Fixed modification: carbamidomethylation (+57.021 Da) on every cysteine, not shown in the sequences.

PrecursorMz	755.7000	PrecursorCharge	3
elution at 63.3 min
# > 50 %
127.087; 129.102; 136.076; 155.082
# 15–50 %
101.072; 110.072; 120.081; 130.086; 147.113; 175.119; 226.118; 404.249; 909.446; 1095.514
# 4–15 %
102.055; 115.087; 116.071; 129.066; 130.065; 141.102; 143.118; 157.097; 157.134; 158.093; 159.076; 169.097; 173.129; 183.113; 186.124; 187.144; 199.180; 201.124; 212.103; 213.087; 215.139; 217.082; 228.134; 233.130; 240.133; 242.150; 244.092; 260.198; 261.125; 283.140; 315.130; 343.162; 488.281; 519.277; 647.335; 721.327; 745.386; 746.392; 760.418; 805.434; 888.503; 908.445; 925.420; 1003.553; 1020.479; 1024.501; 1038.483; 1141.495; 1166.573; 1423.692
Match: GPAGGNQM(+15.99)LEQYDKLQDGSIK
Posterior probability: 99%
PTMs: oxidation on M8
Calculated monoisotopic mass: 2264.0743 Da
Precursor error: +1.7 ppm
Explained intensity: 48%
Residues the ladder does not order: G1-P2, G5-K14, G18-S19
Explained peaks: 129.102 -> y1-H2O, 155.082 -> b2, 127.087 -> a2, 136.076 -> Y immonium, 147.113 -> y1, 226.118 -> b3, 130.086 -> y1-NH3, 101.072 -> Q immonium, 404.249 -> y4, 760.418 -> y7, 102.055 -> E immonium, 260.198 -> y2, 283.140 -> b4, 647.335 -> y6, 519.277 -> y5, 1020.479 -> y18²⁺

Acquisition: Organism(s): Homo sapiens. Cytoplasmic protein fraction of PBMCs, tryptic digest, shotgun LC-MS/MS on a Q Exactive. The fragmentation method was HCD.